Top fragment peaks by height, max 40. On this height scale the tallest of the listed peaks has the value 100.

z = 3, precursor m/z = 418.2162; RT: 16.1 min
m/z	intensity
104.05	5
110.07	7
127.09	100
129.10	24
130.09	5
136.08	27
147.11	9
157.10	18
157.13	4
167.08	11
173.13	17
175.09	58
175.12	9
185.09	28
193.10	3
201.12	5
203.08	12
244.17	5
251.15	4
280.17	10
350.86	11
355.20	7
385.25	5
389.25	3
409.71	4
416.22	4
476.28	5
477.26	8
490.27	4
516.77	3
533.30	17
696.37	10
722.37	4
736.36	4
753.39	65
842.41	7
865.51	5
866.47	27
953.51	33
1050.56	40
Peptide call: AMPSIGYGSNKK
Confidence: 99%
Competing matches: -
PTMs: none; Formula: C54H89N15O17S; Calculated monoisotopic mass: 1251.6282 Da; Precursor error: -1.1 ppm; Backbone bonds with an ion: 9 of 11; From protein: 60S ribosomal protein L32 (SMACR_01898, A0A8S9A0Z9); Protein's organism: Sordaria macrospora; Measured neutral mass: 1251.627 Da; Cleavage: one end was not made by the enzyme; Order not fixed by the main ion series: A1-M2, N10-K11
Interpreted peaks:
  147.11 y1
  389.25 y3
  476.28 y4
  533.30 y5
  696.37 y6
  753.39 y7
  866.47 y8
  953.51 y9
  477.26 y9++
  1050.56 y10
  350.86 y10+++
  203.08 b2
  129.10 y1-H2O
  130.09 y1-NH3
  736.36 y7-NH3
  516.77 y10-H2O++
  175.09 a2
  157.10 int(PS-CO)
  167.08 int(PS-H2O)
  173.13 int(SI-CO)
  185.09 int(PS)
  201.12 int(SI)
  355.20 int(PSIG)
  104.05 immonium M
  136.08 immonium Y

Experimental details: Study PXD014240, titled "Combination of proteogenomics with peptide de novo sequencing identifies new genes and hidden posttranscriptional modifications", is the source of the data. Source species: Sordaria macrospora. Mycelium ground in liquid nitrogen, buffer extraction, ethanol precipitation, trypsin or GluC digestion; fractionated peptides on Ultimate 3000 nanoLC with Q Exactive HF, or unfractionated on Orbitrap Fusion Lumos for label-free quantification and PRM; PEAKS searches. Conditions of this sample: strain: R19027 (wild type); genotype: wild type; genome: PRJNA391581; material: mycelium; time: 7 days; medium: BMM liquid medium; method: trypsin digestion, pH 8. Enzymatic digestion was performed using trypsin.